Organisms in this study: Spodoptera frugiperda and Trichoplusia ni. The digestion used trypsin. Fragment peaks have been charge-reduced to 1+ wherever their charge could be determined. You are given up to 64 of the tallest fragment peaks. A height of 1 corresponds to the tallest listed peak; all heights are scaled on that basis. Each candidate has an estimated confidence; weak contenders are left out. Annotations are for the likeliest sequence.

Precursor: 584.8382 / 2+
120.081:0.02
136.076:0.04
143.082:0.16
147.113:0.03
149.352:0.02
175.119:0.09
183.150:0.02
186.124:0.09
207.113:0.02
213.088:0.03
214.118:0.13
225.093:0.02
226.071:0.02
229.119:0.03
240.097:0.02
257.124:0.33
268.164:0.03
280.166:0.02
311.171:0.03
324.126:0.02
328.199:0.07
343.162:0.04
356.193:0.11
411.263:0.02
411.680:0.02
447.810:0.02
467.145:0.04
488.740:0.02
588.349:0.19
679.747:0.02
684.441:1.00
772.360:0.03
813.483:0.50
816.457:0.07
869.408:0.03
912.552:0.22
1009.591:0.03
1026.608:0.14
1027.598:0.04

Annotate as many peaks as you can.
{"y1": 175.119, "y6": 684.441, "y7": 813.483, "y8": 912.552, "b1": 143.082, "b2": 257.124, "b3": 356.193, "b2-NH3": 240.097, "a3": 328.199, "int. NV-CO": 186.124, "int. NV": 214.118, "int. VE": 229.119, "int. NVE": 343.162, "int. PTVI": 411.263}

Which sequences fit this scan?
[Carbamyl]-VNVEPTVIVR (0.85)

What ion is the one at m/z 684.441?
The ion y6 gives the peak at m/z 684.441; it corresponds to the last 6 residues (PTVIVR), charge 1+.